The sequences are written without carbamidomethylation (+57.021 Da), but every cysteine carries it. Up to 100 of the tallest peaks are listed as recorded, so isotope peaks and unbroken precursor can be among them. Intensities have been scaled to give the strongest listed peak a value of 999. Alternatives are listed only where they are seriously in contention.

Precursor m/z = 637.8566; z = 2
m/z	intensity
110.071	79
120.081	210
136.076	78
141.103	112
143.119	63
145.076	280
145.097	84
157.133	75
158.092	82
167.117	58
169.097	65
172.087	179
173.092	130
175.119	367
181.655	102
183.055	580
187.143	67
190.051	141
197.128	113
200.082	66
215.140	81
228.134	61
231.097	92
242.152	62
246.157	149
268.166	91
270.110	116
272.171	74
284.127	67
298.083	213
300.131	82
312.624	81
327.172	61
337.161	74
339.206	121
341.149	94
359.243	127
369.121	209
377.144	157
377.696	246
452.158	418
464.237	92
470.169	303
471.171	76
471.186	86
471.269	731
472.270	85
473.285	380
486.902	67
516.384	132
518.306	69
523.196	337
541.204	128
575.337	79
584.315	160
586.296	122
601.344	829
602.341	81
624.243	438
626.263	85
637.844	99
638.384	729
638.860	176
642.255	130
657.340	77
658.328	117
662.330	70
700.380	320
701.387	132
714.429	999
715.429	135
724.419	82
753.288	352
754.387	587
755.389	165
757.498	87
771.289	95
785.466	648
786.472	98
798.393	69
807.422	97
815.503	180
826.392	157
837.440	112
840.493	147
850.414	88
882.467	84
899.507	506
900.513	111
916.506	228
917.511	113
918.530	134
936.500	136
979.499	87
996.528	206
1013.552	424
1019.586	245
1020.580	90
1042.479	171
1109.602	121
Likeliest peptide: APAVVHPPSMLR
Match confidence: good
Formula: C57H95N17O14S; Intensity explained: 9%; Organism: Mycobacterium tuberculosis; Residues whose order the peaks leave open: A1-P2, A3-V4, P7-L11
Fragment assignments: y1 = 175.119, y6 = 700.380, y7 = 837.440, y8 = 936.500, b2 = 169.097, b4 = 339.206, y1-NH3 = 158.092, y5-NH3 = 586.296, a2 = 141.103, Imm-H = 110.071, y6 isotope = 701.387

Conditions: The biological source of the sample is Mycobacterium tuberculosis H37Rv. The digestion used trypsin. Instrument used: Orbitrap Eclipse.